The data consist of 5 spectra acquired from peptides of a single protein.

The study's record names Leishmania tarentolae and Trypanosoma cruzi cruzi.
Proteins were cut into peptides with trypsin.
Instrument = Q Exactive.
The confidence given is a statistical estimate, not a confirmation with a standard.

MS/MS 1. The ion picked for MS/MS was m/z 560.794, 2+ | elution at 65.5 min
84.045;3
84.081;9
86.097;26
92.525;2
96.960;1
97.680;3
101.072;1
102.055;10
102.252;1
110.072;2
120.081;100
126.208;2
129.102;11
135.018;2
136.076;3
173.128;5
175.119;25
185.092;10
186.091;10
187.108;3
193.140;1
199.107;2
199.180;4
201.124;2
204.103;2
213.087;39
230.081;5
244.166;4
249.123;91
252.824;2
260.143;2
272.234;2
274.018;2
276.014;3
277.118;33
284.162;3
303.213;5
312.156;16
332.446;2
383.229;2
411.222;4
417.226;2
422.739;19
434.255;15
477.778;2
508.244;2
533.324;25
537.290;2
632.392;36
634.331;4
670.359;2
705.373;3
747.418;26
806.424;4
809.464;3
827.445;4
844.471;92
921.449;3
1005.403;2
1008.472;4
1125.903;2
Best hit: FEPDVVMKR
Match probability: 0.99
Ion assignments: 84.045 = immonium E-H2O | 84.081 = immonium K-NH3 | 102.055 = immonium E | 120.081 = immonium F | 175.119 = y1+ | 185.092 = int. PD-CO | 213.087 = int. PD | 249.123 = a2+ | 260.143 = int. MK | 277.118 = b2+ | 303.213 = y2+ | 312.156 = int. PDV | 411.222 = int. PDVV | 417.226 = y3-NH3+ | 422.739 = y7++ | 434.255 = y3+ | 533.324 = y4+ | 632.392 = y5+ | 670.359 = int. PDVVMK | 747.418 = y6+ | 827.445 = y7-NH3+ | 844.471 = y7+

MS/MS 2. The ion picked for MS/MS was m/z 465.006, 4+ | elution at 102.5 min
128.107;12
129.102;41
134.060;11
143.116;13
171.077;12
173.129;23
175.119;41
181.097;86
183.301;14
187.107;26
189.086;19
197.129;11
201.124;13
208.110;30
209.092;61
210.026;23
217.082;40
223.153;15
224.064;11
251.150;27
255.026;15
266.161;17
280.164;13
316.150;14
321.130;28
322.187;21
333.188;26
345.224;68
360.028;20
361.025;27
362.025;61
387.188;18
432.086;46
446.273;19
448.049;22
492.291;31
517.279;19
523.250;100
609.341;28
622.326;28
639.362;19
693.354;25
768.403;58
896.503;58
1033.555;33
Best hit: QPVTDVAIHKEFFGLR
Match probability: 0.99
Ion assignments: 173.129 = int. VT-CO | 175.119 = y1+ | 189.086 = int. TD-CO | 197.129 = int. PV | 201.124 = int. VT | 208.110 = b2-H2O+ | 209.092 = b2-NH3+ | 217.082 = int. TD | 223.153 = int. IH-CO | 251.150 = int. IH | 266.161 = int. HK | 316.150 = int. VTD | 322.187 = int. AIH | 345.224 = y3+ | 387.188 = int. TDVA | 492.291 = y4+ | 517.279 = y8++ | 523.250 = b5-H2O+ | 609.341 = y10++ | 622.326 = b6-H2O+ | 639.362 = y5+ | 693.354 = b7-H2O+ | 768.403 = y6+ | 896.503 = y7+ | 1033.555 = y8+

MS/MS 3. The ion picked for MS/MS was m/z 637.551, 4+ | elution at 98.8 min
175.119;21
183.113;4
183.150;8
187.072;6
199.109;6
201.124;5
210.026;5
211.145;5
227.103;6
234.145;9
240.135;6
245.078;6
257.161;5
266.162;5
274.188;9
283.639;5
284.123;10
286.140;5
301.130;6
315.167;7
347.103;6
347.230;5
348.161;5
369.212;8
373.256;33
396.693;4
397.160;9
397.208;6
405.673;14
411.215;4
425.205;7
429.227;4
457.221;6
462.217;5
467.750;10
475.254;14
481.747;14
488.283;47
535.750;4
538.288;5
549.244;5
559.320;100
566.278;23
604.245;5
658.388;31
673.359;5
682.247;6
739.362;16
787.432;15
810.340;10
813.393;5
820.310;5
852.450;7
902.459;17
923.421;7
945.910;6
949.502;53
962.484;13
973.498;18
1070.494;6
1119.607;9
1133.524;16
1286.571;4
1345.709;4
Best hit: KADNHEDLFSEKC[Carbamidomethyl]ADEVADVVR
Match probability: 0.99
Ion assignments: 175.119 = y1+ | 183.113 = b2-NH3+ | 187.072 = int. AD | 245.078 = int. ED | 257.161 = y2-NH3+ | 274.188 = y2+ | 283.639 = b5++ | 286.140 = int. VAD | 315.167 = b3+ | 347.103 = int. C[Carbamidomethyl]AD | 348.161 = b6++ | 373.256 = y3+ | 397.160 = b7-NH3++ | 405.673 = b7++ | 462.217 = b8++ | 488.283 = y4+ | 535.750 = b9++ | 549.244 = b14+++ | 559.320 = y5+ | 658.388 = y6+ | 787.432 = y7+ | 810.340 = b7+ | 902.459 = y8+ | 923.421 = b8+ | 973.498 = y9+ | 1070.494 = b9+ | 1133.524 = y10+ | 1286.571 = b11+
Likely interfering peptide: HKYHPEGLPLYNDLSK/3 at m/z 637.66, with 234.145 = y2+ | 266.162 = b2+ | 347.230 = y3+ | 429.227 = b3+ | 739.362 = y6+ | 852.450 = y7+ | 949.502 = y8+ | 962.484 = b8+ | 1119.607 = y10+ | 1345.709 = y12+

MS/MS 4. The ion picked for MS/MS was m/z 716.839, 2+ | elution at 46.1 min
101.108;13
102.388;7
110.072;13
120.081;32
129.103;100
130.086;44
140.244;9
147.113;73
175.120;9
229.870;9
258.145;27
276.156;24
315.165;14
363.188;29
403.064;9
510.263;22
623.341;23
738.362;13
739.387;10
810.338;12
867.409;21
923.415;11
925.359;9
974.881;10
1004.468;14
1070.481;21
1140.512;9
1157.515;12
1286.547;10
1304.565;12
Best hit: KADNHEDLFSEK
Match probability: 0.99
Ion assignments: 101.108 = a1+ | 110.072 = immonium H | 120.081 = immonium F | 129.103 = y1-H2O+ | 130.086 = y1-NH3+ | 147.113 = y1+ | 258.145 = y2-H2O+ | 276.156 = y2+ | 315.165 = b3+ | 363.188 = y3+ | 510.263 = y4+ | 623.341 = y5+ | 738.362 = y6+ | 810.338 = b7+ | 867.409 = y7+ | 923.415 = b8+ | 1004.468 = y8+ | 1070.481 = b9+ | 1140.512 = b10-NH3+ | 1157.515 = b10+ | 1286.547 = b11+ | 1304.565 = y11+

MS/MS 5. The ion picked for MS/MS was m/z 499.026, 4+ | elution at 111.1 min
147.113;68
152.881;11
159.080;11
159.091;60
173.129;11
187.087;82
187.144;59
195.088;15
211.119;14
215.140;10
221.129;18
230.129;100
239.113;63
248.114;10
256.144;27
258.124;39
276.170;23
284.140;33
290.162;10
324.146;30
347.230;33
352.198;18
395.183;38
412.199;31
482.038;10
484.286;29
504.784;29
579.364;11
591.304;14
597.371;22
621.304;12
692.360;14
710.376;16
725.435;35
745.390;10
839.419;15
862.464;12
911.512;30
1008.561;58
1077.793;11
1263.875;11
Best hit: AWHTLTFKPWQLHTVK
Match probability: 0.99
Ion assignments: 147.113 = y1+ | 159.091 = immonium W | 187.144 = int. TL-CO | 211.119 = int. HT-CO | 215.140 = int. TL | 230.129 = a2+ | 239.113 = int. HT | 256.144 = int. PW-CO | 258.124 = b2+ | 276.170 = int. FK | 284.140 = int. PW | 324.146 = int. WH | 347.230 = y3+ | 352.198 = int. HTL | 395.183 = b3+ | 412.199 = int. PWQ | 484.286 = y4+ | 504.784 = y8++ | 579.364 = y5-H2O+ | 591.304 = b5-H2O+ | 597.371 = y5+ | 692.360 = b6-H2O+ | 725.435 = y6+ | 839.419 = b7-H2O+ | 911.512 = y7+ | 1008.561 = y8+

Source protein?
Uncharacterized protein (LtaPh_1706900, A0A640KEJ8, Leishmania tarentolae).

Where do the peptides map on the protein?
AWHTLTFKPWQLHTVK (71-86), QPVTDVAIHKEFFGLR (318-333), KADNHEDLFSEK (340-351), KADNHEDLFSEKCADEVADVVR (340-361), FEPDVVMKR (367-375).

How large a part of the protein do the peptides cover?
The coverage comes to 63 of 416 residues, or 15%.